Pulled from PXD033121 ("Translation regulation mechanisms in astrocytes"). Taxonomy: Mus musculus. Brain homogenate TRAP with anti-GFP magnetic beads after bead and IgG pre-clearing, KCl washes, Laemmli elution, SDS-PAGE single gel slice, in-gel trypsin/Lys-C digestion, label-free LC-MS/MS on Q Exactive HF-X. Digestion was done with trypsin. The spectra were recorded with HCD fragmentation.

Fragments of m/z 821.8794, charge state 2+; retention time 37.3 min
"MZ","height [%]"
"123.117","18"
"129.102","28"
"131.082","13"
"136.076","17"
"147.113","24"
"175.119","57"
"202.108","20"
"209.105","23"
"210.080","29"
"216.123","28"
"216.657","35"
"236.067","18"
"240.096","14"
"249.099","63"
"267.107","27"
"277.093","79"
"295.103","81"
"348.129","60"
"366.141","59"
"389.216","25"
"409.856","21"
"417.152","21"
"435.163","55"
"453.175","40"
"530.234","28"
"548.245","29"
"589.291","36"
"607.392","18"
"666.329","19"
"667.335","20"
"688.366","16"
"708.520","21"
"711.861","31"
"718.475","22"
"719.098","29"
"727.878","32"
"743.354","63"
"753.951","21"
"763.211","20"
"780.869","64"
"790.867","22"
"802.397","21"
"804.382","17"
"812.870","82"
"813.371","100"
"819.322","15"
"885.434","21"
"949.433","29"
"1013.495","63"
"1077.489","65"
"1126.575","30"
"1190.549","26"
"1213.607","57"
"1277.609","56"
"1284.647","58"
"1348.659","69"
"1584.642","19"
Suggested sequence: (+42.01)-DHASIQM(+15.99)NVAEVDR 90%
Formula: C66H107N21O26S; Precursor mass error: +1.6 ppm; Intensity explained: 60%; Bond coverage: 11 of 13; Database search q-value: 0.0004; Observed mass: 1641.744 Da
Annotated peaks:
  175.119 y1
  389.216 y3
  589.291 y5
  688.366 y6
  802.397 y7
  949.433 y8
  1077.489 y9
  1277.609 y11
  1348.659 y12
  743.354 y13²⁺
  295.103 b2
  366.141 b3
  453.175 b4
  1013.495 y9-CH4SO
  1284.647 y12-CH4SO
  666.329 y12-NH3²⁺
  277.093 b2-H2O
  348.129 b3-H2O
  435.163 b4-H2O
  548.245 b5-H2O
  1190.549 b11-CH4SO
  267.107 a2
  812.870 parent-H2O²⁺
  813.371 parent-NH3²⁺
  209.105 internal-HA